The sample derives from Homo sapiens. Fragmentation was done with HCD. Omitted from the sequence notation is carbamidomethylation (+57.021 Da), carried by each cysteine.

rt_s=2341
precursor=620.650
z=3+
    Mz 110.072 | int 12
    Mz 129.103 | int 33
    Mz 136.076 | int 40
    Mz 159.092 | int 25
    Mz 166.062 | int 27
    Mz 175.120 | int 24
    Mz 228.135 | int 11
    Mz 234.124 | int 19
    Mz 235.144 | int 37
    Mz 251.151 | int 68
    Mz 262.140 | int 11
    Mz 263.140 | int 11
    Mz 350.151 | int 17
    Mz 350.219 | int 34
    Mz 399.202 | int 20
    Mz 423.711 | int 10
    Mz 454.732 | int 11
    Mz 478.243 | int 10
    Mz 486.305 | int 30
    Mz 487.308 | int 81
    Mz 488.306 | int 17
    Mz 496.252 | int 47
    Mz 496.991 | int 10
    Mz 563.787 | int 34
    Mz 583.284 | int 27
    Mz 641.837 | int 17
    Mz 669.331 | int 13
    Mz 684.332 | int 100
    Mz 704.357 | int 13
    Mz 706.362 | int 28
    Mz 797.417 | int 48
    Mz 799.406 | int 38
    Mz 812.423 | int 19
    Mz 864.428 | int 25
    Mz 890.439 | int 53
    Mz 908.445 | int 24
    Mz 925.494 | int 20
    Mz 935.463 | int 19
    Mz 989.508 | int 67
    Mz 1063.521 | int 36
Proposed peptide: KVYWETGAQITSPHDK (prob. 99%)
PTMs: none; Elemental formula: C84H126N22O26; Calculated monoisotopic mass: 1858.9214 Da; Share of listed intensity explained: 50%; Cleavages seen: 9 of 15; Protein's organism: Homo sapiens; Measured neutral mass: 1858.928 Da
What each peak is:
  262.140 y2
  399.202 y3
  496.252 y4
  583.284 y5
  684.332 y6
  797.417 y7
  706.362 b5
  864.428 b7
  935.463 b8
  1063.521 b9
  129.103 y1-H2O
  478.243 y4-H2O
  908.445 y8-NH3
  454.732 y8-NH3^2
  423.711 b7-H2O^2
  235.144 internal-VY-CO
  263.140 internal-VY
  350.151 internal-YW
  110.072 imm H
  136.076 imm Y
  159.092 imm W